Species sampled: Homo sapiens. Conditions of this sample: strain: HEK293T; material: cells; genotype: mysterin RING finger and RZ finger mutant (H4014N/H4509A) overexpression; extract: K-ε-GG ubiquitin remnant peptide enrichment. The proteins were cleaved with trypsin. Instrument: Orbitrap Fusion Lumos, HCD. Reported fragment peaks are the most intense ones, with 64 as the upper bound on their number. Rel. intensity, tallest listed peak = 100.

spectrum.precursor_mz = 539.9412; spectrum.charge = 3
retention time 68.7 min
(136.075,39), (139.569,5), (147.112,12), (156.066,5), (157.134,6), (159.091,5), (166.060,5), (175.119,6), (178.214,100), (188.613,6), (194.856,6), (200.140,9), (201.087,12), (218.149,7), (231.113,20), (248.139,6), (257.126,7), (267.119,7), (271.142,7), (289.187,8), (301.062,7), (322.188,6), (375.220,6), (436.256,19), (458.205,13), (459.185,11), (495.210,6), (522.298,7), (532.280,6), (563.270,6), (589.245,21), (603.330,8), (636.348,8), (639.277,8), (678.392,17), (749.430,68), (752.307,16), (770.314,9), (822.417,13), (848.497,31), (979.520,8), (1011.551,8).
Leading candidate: QFAEMYVAK[GG]FAAK 99%
Modified residues: a diglycine remnant of ubiquitin on K9
Chemical formula: C75H112N18O20S
Bond coverage: 8 of 12
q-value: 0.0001
Neutral mass: 1616.802 Da
Order taken from the database: Q1-M5
Peak identities:
* 136.075 = Y immonium
* 147.112 = y1
* 200.140 = y2-H2O
* 201.087 = AE internal
* 218.149 = y2
* 248.139 = a2
* 289.187 = y3
* 375.220 = y6²⁺
* 436.256 = y4
* 458.205 = b4-H2O
* 459.185 = b4-NH3
* 589.245 = b5-H2O
* 678.392 = y5
* 749.430 = y6
* 752.307 = b6-H2O
* 770.314 = b6
* 848.497 = y7
* 1011.551 = y8